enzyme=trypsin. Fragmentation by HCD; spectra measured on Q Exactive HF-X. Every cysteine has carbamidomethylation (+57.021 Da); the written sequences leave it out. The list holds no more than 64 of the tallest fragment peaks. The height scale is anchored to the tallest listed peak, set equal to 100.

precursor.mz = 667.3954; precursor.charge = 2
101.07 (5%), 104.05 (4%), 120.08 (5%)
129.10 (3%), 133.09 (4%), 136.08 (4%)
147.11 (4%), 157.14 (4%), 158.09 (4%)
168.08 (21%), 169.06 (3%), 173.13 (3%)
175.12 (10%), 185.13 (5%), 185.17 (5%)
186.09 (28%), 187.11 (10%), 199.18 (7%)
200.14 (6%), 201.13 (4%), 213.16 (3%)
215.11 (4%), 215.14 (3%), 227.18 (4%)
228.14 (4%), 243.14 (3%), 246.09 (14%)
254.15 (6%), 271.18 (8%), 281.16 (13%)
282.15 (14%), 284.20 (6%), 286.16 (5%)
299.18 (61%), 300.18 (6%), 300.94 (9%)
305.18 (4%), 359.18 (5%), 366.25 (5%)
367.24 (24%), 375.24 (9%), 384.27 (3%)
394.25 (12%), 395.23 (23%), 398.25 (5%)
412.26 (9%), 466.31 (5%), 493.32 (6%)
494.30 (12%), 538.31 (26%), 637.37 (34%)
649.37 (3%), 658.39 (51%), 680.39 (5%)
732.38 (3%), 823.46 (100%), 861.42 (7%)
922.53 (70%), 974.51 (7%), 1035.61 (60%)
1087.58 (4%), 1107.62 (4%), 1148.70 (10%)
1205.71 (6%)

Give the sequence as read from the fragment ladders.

At charge 2+, a precursor m/z of 667.3954 gives a neutral mass of 1332.776 Da.

Stepping through the y ions from the C-terminus, beginning from water plus a proton (19.018):
y1 175.12: +156.10 = R
y3 375.24: +200.12 = a gap, perhaps L/I + S, or T + V
y4 538.31: +163.07 = Y
y5 637.37: +99.06 = V
y6 823.46: +186.09 = W
y7 922.53: +99.07 = V
y8 1035.61: +113.08 = L/I
y9 1148.70: +113.09 = L/I
y10 1205.71: +57.01 = G
Remainder from the last y ion to MH+: 128.07 = Q

With a proton (1.007) as the starting point, the b ladder from the N-terminus reads:
b2 186.09: +185.08 = a gap, perhaps A + N, or G + Q
b3 299.18: +113.09 = L/I
b4 412.26: +113.08 = L/I

Combined: QGLLVWVY<gap 200.12>R. These steps give only the mass of each gap. I and L are not distinguished.

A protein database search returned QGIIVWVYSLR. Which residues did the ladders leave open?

SL weighs 200.116, for the gap of 200.12.
Peptide mass: 1332.755 Da (calculated).

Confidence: very high, 99%
Peaks accounted for: 101.07 = a1, 136.08 = immonium Y, 158.09 = a2, 168.08 = b2-H2O, 169.06 = b2-NH3, 173.13 = internal SL-CO, 175.12 = y1, 185.17 = internal IV-CO, 186.09 = b2, 199.18 = internal II-CO, 201.13 = internal SL, 213.16 = internal IV, 227.18 = internal II, 271.18 = a3, 281.16 = b3-H2O, 282.15 = b3-NH3, 284.20 = internal GII, 286.16 = internal VW, 299.18 = b3, 375.24 = y3, 384.27 = a4, 394.25 = b4-H2O, 395.23 = b4-NH3, 412.26 = b4, 493.32 = b5-H2O, 494.30 = b5-NH3, 538.31 = y4, 637.37 = y5, 658.39 = p-H2O++, 680.39 = b6-NH3, 823.46 = y6, 922.53 = y7, 1035.61 = y8, 1148.70 = y9, 1205.71 = y10